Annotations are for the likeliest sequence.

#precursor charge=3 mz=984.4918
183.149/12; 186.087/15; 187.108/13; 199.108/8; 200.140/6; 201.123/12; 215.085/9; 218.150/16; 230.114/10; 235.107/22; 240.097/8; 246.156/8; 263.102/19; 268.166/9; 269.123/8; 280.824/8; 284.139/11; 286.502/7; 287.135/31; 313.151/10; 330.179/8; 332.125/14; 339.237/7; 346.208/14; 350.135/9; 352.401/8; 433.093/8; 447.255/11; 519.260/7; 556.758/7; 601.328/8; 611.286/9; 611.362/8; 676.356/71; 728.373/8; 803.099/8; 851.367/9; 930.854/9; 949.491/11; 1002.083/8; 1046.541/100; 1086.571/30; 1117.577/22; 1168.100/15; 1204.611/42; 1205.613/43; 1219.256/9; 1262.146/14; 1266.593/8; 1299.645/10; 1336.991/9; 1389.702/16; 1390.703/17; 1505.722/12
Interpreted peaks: 200.140: y2-18, 201.123: y2-17, 218.150: y2, 269.123: b3-18, 287.135: b3, 346.208: y4, 447.255: y5, 1086.571: y21^2+, 1168.100: y22^2+, 1262.146: y24^2+
First choice: TANAAGMYPLGVTWGYRPGDELLATGAAK
Confidence: fairly confident, 90%
Next best: -
Modifications: none
Molecular formula: C132H203N35O40S
Monoisotopic mass: 2950.4647 Da
Mass error: -3.8 ppm
Explained intensity: 19%
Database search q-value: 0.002
Taxon: Chlorobaculum tepidum
Measured neutral mass: 2950.454 Da
Stretches of unproven order: T1-N3, G6-M7, P9-A24, G26-A27, A28-K29
Probable co-eluting peptide: DFSLDGQSAPSSVPWFAR [z=2] - 246.156: y2, 263.102: b2, 350.135: b3, 676.356: y5, 949.491: y8, 1046.541: y9, 1117.577: y10, 1204.611: y11

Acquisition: Material from Chlorobaculum tepidum TLS was analysed. Label-free proteomics of the green sulfur bacterium Chlorobaculum tepidum at different metabolic states: sulfur production (10 h), start (20 h) and end (40 h) of sulfur consumption after incubation. Whole cell lysates and purified extracellular sulfur globules were analysed. Conditions of this sample: material: whole cell lysate; time: 40 hours post incubation. Protease for the digest: trypsin. The spectra were recorded with HCD fragmentation.